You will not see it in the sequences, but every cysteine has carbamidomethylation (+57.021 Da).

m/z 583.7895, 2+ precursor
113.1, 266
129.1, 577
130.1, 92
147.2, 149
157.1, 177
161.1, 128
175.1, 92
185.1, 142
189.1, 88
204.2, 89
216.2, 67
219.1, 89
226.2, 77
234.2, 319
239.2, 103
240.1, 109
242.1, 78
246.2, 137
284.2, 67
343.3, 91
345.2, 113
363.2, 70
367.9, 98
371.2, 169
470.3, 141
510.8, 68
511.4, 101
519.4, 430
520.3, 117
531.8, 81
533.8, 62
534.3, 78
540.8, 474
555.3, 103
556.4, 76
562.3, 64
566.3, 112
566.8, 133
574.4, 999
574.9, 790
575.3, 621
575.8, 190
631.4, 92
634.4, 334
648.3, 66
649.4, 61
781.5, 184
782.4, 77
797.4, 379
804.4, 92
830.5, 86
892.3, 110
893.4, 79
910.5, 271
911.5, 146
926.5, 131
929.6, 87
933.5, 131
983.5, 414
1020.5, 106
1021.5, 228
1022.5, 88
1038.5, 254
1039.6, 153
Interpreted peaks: 147.2 -> y1, 234.2 -> y2, 363.2 -> y3, 519.4 -> y5, 634.4 -> y6, 781.5 -> y7, 910.5 -> y8, 1038.5 -> y9, 648.3 -> b5, 804.4 -> b7, 933.5 -> b8, 1020.5 -> b9, 129.1 -> y1-18, 216.2 -> y2-18, 345.2 -> y3-18, 1021.5 -> y9-17, 239.2 -> b2-18, 240.1 -> b2-17, 631.4 -> b5-17, 574.4 -> p-18(2+), 520.3 -> y5 13C, 782.4 -> y7 13C, 911.5 -> y8 13C, 1022.5 -> y9-17 13C, 1039.6 -> y9 13C
Shortlist:
1) KQEFDGVESK 99%
PTMs: none | Monoisotopic mass: 1165.5615 Da | Explained intensity: 45% | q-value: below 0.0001 | Precursor neutral mass: 1165.564 Da | Residues whose order the peaks leave open: G6-V7

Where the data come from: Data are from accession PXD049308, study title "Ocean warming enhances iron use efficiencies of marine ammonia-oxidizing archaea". Sampled organism(s): Nitrosopumilus maritimus SCM1. Sample conditions: strain: SCM1; material: whole cells; medium: trace metal clean medium with 1 mM ammonia. The protease used was trypsin. Acquisition was done on Orbitrap Fusion. Low-resolution MS/MS; allow 0.5 m/z on fragment masses.